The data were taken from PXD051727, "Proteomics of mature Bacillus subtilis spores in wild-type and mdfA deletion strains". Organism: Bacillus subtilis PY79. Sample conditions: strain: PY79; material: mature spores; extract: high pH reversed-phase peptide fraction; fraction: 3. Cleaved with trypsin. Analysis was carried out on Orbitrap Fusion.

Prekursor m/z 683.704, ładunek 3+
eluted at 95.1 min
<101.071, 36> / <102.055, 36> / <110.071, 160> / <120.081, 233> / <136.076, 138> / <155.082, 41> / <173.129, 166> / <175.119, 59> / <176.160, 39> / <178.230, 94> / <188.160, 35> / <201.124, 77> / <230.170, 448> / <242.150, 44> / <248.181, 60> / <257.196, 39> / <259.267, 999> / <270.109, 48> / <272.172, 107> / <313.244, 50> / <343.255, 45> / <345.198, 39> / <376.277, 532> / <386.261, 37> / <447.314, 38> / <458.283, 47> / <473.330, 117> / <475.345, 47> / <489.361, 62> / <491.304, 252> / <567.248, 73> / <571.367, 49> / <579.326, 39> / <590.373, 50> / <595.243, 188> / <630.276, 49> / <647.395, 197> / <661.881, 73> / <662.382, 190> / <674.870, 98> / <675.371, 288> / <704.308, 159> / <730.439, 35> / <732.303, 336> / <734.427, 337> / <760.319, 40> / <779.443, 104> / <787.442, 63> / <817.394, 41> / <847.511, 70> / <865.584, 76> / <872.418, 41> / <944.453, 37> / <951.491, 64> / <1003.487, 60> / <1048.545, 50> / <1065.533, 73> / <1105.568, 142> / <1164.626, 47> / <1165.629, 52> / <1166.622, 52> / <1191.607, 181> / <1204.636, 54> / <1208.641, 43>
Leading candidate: TVEDNAFLLQAISGVDK(tmt) - almost certain
Molecular formula: C88[13C]4H150N21[15N]O30; Calculated monoisotopic mass: 2048.0993 Da; Intensity explained: 34%; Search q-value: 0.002; Source protein: Glutamyl-tRNA(Gln) amidotransferase subunit A (gatA, O06491); Residues: 219-235; Neutral mass: 2048.090 Da
Marked peaks:
<101.071, 36> immonium Q / <102.055, 36> immonium E / <110.071, 160> unknown / <120.081, 233> immonium F / <136.076, 138> unknown / <155.082, 41> unknown / <173.129, 166> a_2 / <175.119, 59> unknown / <176.160, 39> unknown / <178.230, 94> unknown / <188.160, 35> unknown / <201.124, 77> b_2 / <230.170, 448> intact tag / <242.150, 44> unknown / <248.181, 60> unknown / <257.196, 39> unknown / <259.267, 999> unknown / <270.109, 48> unknown / <272.172, 107> unknown / <313.244, 50> unknown / <343.255, 45> unknown / <345.198, 39> unknown / <376.277, 532> y_1 / <386.261, 37> unknown / <447.314, 38> unknown / <458.283, 47> unknown / <473.330, 117> unknown / <475.345, 47> unknown / <489.361, 62> unknown / <491.304, 252> y_2 / <567.248, 73> unknown / <571.367, 49> unknown / <579.326, 39> unknown / <590.373, 50> y_3 / <595.243, 188> unknown / <630.276, 49> b_6 / <647.395, 197> y_4 / <661.881, 73> unknown / <662.382, 190> unknown / <674.870, 98> unknown / <675.371, 288> unknown / <704.308, 159> unknown / <730.439, 35> unknown / <732.303, 336> unknown / <734.427, 337> y_5 / <760.319, 40> b_7-NH3 / <779.443, 104> unknown / <787.442, 63> unknown / <817.394, 41> unknown / <847.511, 70> y_6 / <865.584, 76> unknown / <872.418, 41> b_8-H2O / <944.453, 37> unknown / <951.491, 64> unknown / <1003.487, 60> unknown / <1048.545, 50> unknown / <1065.533, 73> unknown / <1105.568, 142> unknown / <1164.626, 47> unknown / <1165.629, 52> unknown / <1166.622, 52> unknown / <1191.607, 181> unknown / <1204.636, 54> unknown / <1208.641, 43> unknown